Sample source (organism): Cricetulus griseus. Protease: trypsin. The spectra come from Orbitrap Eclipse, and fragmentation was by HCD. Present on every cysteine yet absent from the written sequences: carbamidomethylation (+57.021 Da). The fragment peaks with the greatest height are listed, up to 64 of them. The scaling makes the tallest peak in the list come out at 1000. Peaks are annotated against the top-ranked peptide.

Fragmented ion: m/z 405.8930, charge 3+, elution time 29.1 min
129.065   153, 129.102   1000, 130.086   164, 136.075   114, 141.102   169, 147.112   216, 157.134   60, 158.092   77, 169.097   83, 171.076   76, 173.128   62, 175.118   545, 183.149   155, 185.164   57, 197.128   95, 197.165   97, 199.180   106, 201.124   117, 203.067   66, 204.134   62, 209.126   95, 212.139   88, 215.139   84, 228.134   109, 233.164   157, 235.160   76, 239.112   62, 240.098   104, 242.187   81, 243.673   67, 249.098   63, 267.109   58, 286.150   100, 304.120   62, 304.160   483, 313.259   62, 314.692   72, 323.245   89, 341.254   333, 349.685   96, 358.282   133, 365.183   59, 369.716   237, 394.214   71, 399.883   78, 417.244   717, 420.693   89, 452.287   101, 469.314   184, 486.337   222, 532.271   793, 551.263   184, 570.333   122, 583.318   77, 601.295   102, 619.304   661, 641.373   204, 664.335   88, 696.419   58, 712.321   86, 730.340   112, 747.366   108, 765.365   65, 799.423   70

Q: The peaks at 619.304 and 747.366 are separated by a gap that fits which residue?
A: A gap of 128.062 fits glutamine (Q), residue mass 128.059.

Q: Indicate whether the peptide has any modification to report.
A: No, there is none to report.

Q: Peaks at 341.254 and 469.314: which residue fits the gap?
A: Observed 128.060, residue mass 128.059, matched to glutamine (Q).

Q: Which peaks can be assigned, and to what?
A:
m/z 175.118: y1 +R
m/z 304.160: y2 +E
m/z 417.244: y3 +L
m/z 209.126: y3^2
m/z 532.271: y4 +D
m/z 619.304: y5 +S
m/z 747.366: y6 +Q
m/z 242.187: b2 +KI
m/z 341.254: b3 +V
m/z 469.314: b4 +Q
m/z 235.160: b4^2
m/z 799.423: b7 +QSD
m/z 158.092: y1-NH3
m/z 286.150: y2-H2O
m/z 601.295: y5-H2O
m/z 730.340: y6-NH3
m/z 365.183: y6-H2O^2
m/z 323.245: b3-H2O
m/z 452.287: b4-NH3
m/z 313.259: a3
m/z 203.067: int SD
m/z 228.134: int VQ

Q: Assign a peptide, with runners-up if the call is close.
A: KIVQQSDLER (99%)

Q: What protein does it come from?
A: Alpha-1,3/1,6-mannosyltransferase ALG2 (Alg2, A0A3L7I4P5), residues 286 to 295; number of other genes with the same peptide: 1.

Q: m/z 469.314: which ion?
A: m/z 469.314 is assigned as b4, that is, the first 4 residues (KIVQ), charge 1+.

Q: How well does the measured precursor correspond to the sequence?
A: Calculated m/z 405.8946 implies an error of -3.9 ppm.